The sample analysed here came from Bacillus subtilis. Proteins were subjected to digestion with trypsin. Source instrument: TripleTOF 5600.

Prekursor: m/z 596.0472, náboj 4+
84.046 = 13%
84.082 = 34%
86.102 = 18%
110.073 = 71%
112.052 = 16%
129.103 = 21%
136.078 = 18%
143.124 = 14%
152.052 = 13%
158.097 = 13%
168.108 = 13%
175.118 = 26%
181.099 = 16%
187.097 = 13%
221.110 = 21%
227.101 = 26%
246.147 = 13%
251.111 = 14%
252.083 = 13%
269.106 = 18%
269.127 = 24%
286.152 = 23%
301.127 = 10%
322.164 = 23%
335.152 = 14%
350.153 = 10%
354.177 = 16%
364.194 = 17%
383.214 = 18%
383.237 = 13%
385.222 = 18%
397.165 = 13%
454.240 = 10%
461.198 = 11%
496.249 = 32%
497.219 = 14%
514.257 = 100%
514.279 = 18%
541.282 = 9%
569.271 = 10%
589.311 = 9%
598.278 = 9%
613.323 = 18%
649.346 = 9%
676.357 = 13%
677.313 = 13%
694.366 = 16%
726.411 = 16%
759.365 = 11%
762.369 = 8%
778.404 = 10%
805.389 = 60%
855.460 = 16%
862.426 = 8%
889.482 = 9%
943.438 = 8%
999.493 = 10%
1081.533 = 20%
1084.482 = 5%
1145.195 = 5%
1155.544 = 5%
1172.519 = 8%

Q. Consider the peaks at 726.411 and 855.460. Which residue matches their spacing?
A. A difference of 129.049 is observed; it matches glutamate (E), residue mass 129.043.

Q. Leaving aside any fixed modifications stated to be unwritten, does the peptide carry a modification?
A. No modifications to list.

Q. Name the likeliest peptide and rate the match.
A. ERLDYQHTEKPEELVMHAR
Match confidence: almost certain

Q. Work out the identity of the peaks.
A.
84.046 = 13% ?
84.082 = 34% ?
86.102 = 18% ?
110.073 = 71% imm. H
112.052 = 16% ?
129.103 = 21% ?
136.078 = 18% imm. Y
143.124 = 14% ?
152.052 = 13% ?
158.097 = 13% ?
168.108 = 13% ?
175.118 = 26% y1
181.099 = 16% ?
187.097 = 13% ?
221.110 = 21% ?
227.101 = 26% PE internal
246.147 = 13% ?
251.111 = 14% ?
252.083 = 13% ?
269.106 = 18% MH internal
269.127 = 24% b2-NH3
286.152 = 23% b2
301.127 = 10% ?
322.164 = 23% ?
335.152 = 14% ?
350.153 = 10% ?
354.177 = 16% ?
364.194 = 17% ?
383.214 = 18% y3
383.237 = 13% ?
385.222 = 18% RLD internal
397.165 = 13% ?
454.240 = 10% ?
461.198 = 11% ?
496.249 = 32% b4-H2O
497.219 = 14% ?
514.257 = 100% b4
514.279 = 18% ?
541.282 = 9% y9++
569.271 = 10% ?
589.311 = 9% ?
598.278 = 9% ?
613.323 = 18% y5
649.346 = 9% ?
676.357 = 13% ?
677.313 = 13% b5
694.366 = 16% ?
726.411 = 16% y6
759.365 = 11% ?
762.369 = 8% ?
778.404 = 10% ?
805.389 = 60% b6
855.460 = 16% y7
862.426 = 8% ?
889.482 = 9% ?
943.438 = 8% ?
999.493 = 10% ?
1081.533 = 20% y9
1084.482 = 5% ?
1145.195 = 5% ?
1155.544 = 5% ?
1172.519 = 8% b9

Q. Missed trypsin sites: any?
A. Yes: after R2 (1 in all).

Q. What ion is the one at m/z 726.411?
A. m/z 726.411 is assigned as y6, that is, the last 6 residues (LVMHAR), charge 1+.